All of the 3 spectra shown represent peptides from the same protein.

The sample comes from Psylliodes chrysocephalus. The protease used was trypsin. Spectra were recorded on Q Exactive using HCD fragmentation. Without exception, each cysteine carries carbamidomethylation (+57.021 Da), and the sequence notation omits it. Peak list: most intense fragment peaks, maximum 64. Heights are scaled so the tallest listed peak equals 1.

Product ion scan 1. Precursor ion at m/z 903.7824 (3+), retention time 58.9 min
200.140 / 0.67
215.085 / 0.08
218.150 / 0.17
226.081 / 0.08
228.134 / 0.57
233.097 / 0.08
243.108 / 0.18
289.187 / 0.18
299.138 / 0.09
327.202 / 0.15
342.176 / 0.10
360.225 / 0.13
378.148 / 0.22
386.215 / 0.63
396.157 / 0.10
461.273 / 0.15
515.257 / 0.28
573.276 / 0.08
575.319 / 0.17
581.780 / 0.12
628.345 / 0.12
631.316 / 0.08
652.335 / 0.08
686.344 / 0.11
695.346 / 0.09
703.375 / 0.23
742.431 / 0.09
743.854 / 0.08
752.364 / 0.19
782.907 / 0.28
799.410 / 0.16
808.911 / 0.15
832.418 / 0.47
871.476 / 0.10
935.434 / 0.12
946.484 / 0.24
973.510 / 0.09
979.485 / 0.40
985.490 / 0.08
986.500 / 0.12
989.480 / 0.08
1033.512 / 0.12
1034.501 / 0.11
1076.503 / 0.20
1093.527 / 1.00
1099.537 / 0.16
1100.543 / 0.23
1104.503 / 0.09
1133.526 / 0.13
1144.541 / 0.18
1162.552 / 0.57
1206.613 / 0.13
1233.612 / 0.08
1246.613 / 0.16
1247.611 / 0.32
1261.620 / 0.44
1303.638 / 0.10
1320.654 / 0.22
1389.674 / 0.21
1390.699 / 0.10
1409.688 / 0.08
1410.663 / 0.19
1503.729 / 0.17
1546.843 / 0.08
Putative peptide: NIVTSHFFSEVQNINFEQNTAAAK (confidence 99%)
Annotation: y10+ = 1093.527, a2+ = 200.140, b2+ = 228.134, b10+ = 1162.552, y8+ = 832.418, b11+ = 1261.620, y9+ = 979.485, b8+ = 946.484, y7+ = 703.375, y12+ = 1320.654, b12+ = 1389.674, y10-NH3+ = 1076.503, b13++ = 752.364, internal QN = 243.108, b10-H2O+ = 1144.541, y3+ = 289.187, b13+ = 1503.729, y2+ = 218.150, y6+ = 575.319, b7+ = 799.410, b14++ = 808.911, y5+ = 461.273, b3+ = 327.202, y11+ = 1206.613, y4+ = 360.225, b9+ = 1033.512, b10++ = 581.780, y7-NH3+ = 686.344, internal VQN = 342.176, y12-NH3+ = 1303.638, b12++ = 695.346, b6+ = 652.335, b13-NH3++ = 743.854, b11++ = 631.316
Probable co-eluting peptide: MTYYFNDELIEPGGR [z=2] - b2+ = 233.097, y4+ = 386.215, b3+ = 396.157, y5+ = 515.257, y6+ = 628.345, y9+ = 985.490, y10+ = 1099.537, y11+ = 1246.613

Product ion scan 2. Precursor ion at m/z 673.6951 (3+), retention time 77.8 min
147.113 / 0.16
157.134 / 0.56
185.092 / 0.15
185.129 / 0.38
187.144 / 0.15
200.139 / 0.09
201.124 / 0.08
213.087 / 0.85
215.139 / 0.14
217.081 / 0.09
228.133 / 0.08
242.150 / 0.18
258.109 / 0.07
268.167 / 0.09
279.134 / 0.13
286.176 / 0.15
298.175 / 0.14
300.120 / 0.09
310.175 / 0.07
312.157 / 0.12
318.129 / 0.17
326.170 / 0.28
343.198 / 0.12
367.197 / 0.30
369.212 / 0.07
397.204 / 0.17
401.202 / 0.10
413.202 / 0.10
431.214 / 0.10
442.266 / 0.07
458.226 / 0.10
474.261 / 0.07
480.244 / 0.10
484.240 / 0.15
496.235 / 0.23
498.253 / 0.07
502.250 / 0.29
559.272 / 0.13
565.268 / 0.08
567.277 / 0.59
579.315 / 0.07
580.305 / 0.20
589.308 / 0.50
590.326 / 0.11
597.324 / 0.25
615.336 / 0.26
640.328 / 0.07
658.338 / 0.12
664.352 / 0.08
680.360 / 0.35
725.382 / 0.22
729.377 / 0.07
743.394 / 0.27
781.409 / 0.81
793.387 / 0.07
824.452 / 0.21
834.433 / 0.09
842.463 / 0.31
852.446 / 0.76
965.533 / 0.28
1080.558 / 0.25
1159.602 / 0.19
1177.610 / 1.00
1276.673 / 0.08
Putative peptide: ALTDTLQVPDIATLAEGYK (confidence 99%)
Annotation: y11+ = 1177.610, internal PD = 213.087, y7+ = 781.409, y8+ = 852.446, y5+ = 567.277, a2+ = 157.134, y11++ = 589.308, b2+ = 185.129, y6+ = 680.360, b8+ = 842.463, y3+ = 367.197, b5+ = 502.250, internal PDI = 326.170, y9+ = 965.533, b7+ = 743.394, b6+ = 615.336, y10+ = 1080.558, b6-H2O+ = 597.324, y4+ = 496.235, b7-H2O+ = 725.382, b8-H2O+ = 824.452, y11-H2O++ = 580.305, y11-H2O+ = 1159.602, internal LQ = 242.150, internal TDT = 318.129, y1+ = 147.113, b3+ = 286.176, b5-H2O+ = 484.240, internal LT-CO = 187.144, internal PD-CO = 185.092, internal LT = 215.139, internal VPD = 312.157, internal TLQ = 343.198, internal LTDT = 431.214, b4+ = 401.202, internal DTLQ = 458.226, internal TDT-H2O = 300.120, internal TD = 217.081, y8-H2O+ = 834.433, b3-H2O+ = 268.167, internal QV-CO = 200.139, y12+ = 1276.673, internal QV = 228.133, y9-H2O++ = 474.261, internal PDIAT = 498.253, internal TLQV = 442.266, y2+ = 310.175, internal AEG = 258.109

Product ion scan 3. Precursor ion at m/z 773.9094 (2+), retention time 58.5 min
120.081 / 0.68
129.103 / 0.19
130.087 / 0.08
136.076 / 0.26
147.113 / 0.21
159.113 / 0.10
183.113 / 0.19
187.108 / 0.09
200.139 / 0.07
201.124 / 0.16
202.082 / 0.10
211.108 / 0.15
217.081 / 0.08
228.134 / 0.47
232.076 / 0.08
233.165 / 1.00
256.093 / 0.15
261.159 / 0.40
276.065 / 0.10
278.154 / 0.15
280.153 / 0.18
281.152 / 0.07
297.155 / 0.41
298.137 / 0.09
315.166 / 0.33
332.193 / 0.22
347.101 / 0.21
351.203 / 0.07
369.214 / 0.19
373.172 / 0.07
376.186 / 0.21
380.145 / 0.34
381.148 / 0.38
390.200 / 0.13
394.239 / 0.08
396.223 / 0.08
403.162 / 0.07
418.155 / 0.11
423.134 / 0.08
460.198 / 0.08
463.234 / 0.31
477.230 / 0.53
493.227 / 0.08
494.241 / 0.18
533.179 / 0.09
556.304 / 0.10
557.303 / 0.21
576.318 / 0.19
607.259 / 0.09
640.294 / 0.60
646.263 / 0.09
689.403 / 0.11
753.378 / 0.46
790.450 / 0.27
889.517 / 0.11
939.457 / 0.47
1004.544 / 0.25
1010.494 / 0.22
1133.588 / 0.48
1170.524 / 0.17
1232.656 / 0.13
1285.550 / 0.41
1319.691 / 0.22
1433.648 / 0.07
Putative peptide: LNSVEDVTLLMANK (confidence 99%)
Annotation: b6-H2O+ = 640.294, y10+ = 1133.588, b2+ = 228.134, b3-H2O+ = 297.155, y2+ = 261.159, b3+ = 315.166, y4+ = 463.234, y7+ = 790.450, y9+ = 1004.544, y12+ = 1319.691, y3+ = 332.193, y1+ = 147.113, y1-H2O+ = 129.103, y5+ = 576.318, b2-NH3+ = 211.108, y11+ = 1232.656, y8+ = 889.517, y6+ = 689.403, b3-NH3+ = 298.137, y1-NH3+ = 130.087, b4-H2O+ = 396.223, a2+ = 200.139

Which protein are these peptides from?
Serpin domain-containing protein (PSYICH_LOCUS9422, A0A9P0D215).

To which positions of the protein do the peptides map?
ALTDTLQVPDIATLAEGYK (118-136), LNSVEDVTLLMANK (142-155), NIVTSHFFSEVQNINFEQNTAAAK (170-193).

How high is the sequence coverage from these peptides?
Sequence coverage: 57/449 residues, 13%.